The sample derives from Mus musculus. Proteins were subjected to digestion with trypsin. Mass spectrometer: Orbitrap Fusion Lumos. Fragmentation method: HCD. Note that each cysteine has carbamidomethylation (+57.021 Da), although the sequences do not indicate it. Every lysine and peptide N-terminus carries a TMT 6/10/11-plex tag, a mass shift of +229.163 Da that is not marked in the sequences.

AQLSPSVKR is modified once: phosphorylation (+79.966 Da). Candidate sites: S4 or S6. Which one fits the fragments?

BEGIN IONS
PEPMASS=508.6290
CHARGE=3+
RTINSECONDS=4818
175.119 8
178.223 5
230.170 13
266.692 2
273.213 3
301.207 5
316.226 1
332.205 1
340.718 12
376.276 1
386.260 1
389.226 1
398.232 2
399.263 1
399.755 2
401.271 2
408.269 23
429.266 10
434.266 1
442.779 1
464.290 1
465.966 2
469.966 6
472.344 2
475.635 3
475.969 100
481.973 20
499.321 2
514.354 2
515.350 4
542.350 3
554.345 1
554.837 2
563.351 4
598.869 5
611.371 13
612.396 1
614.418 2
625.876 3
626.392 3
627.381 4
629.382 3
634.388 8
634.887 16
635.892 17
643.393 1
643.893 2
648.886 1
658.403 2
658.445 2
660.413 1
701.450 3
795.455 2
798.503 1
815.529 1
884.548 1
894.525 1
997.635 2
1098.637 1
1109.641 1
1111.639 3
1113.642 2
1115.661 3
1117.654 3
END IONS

With the modification on S4 there is a fit to y5²⁺ at 408.269 and y5 at 815.529; with it on S6 there is not. The site is S4, that is, AQLS[Phospho]PSVKR.

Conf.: confident
Annotated peaks: 175.119: y1; 230.170: tag ion; 266.692: y2²⁺; 273.213: a1; 301.207: b1; 316.226: y3²⁺; 399.263: y5-H2O²⁺; 399.755: y5-NH3²⁺; 401.271: a2; 408.269: y5²⁺; 429.266: b2; 442.779: y6-H3PO4²⁺; 475.969: precursor-H3PO4³⁺; 499.321: y7-H3PO4²⁺; 514.354: a3; 515.350: y2-NH3; 542.350: b3; 563.351: y8-H3PO4²⁺; 611.371: b4-H3PO4; 614.418: y3-NH3; 626.392: b8-H3PO4²⁺; 701.450: y4-NH3; 795.455: b6-H3PO4; 798.503: y5-NH3; 815.529: y5; 884.548: y6-H3PO4; 894.525: b7-H3PO4; 997.635: y7-H3PO4